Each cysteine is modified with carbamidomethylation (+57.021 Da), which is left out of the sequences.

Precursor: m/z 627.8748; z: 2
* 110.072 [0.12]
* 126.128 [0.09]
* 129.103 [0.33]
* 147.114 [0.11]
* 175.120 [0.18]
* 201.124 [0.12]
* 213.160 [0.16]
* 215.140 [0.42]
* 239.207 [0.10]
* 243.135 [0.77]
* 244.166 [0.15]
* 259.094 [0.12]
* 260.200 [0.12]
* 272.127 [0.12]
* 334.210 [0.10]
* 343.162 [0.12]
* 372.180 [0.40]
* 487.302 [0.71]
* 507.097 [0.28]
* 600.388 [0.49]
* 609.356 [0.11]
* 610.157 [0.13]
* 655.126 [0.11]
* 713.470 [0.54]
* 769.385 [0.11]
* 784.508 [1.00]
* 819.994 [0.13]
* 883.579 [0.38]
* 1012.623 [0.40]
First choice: LEEVAIIPSKR [0.99]
PTMs: none | Precursor error: +0.6 ppm | Bonds covered: 7 of 10 | Peptide ends: one end was not made by the enzyme | Residues the ladder does not order: L1-E2, P8-K10
Matched peaks:
175.120 → y(1)
487.302 → y(4)
600.388 → y(5)
713.470 → y(6)
784.508 → y(7)
883.579 → y(8)
1012.623 → y(9)
243.135 → b(2)
372.180 → b(3)
215.140 → a(2)
259.094 → internal EE

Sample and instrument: The analysed material came from Arabidopsis thaliana. Sample conditions: genotype: PRR9:PRR9-GFP transgenic; material: seedlings; treatment: blue light 40 µmol m-2 s-1; time: 5 h blue light from ZT0 (ZT5); medium: MS medium with 3% sucrose; extract: GFP-Trap immunoprecipitation of PRR9-GFP, on-bead trypsin digest. Proteolysis: trypsin. The spectra come from Orbitrap Fusion Lumos, and fragmentation was by HCD.